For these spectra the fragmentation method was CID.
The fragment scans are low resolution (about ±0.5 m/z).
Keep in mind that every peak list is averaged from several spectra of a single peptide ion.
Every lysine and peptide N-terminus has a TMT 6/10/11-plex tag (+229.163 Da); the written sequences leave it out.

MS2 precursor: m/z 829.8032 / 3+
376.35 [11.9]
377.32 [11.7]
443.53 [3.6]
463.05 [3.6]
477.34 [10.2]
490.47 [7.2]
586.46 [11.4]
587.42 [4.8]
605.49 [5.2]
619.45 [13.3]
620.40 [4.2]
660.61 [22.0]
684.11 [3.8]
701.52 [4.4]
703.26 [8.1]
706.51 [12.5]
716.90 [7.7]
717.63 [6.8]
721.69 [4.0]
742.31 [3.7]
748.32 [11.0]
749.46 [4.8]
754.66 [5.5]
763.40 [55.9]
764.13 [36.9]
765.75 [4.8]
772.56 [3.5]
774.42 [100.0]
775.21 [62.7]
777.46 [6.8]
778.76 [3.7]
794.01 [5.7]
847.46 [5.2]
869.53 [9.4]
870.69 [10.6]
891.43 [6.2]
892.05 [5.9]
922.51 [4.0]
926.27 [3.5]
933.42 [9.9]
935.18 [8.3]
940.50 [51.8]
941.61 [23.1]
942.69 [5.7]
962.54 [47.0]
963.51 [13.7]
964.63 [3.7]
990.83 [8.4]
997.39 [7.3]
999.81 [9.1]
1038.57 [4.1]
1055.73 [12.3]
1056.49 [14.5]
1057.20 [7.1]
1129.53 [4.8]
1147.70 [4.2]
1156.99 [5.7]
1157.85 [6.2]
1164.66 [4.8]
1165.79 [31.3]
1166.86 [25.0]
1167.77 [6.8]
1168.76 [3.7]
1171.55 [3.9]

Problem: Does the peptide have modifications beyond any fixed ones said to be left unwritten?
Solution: None.

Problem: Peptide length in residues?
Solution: The peptide is 15 residues long.

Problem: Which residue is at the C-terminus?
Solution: Lysine [K].

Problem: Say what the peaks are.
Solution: 774.42: b9++ | 763.40: y9++ | 940.50: y6 | 962.54: b6 | 941.61: y6 isotope | 660.61: b7++ | 1056.49: b14++ or y14++ | 963.51: b6 isotope | 619.45: b3 | 706.51: y4 | 1055.73: y7 | 376.35: y1 | 748.32: b4 | 870.69: y11++ | 477.34: y2 | 869.53: y5 | 999.81: y13++ | 990.83: y13-H2O++ | 935.18: y12++ | 716.90: b8++ | 490.47: b2 | 605.49: y3 | 847.46: b5 | 749.46: b4 isotope | 620.40: b3 isotope | 1038.57: y7-NH3

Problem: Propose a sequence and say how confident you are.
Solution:
1. FIEEVDKIDAYTQTK, probability 99%

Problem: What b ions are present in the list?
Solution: b2, b3, b4, b5, b6, b7, b8 and b9.

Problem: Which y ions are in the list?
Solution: y1, y2, y3, y4, y5, y6, y7, y9, y11, y12 and y13.

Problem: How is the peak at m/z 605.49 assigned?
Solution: The signal at m/z 605.49 is annotated y3: the last 3 residues (QTK), charge 1+.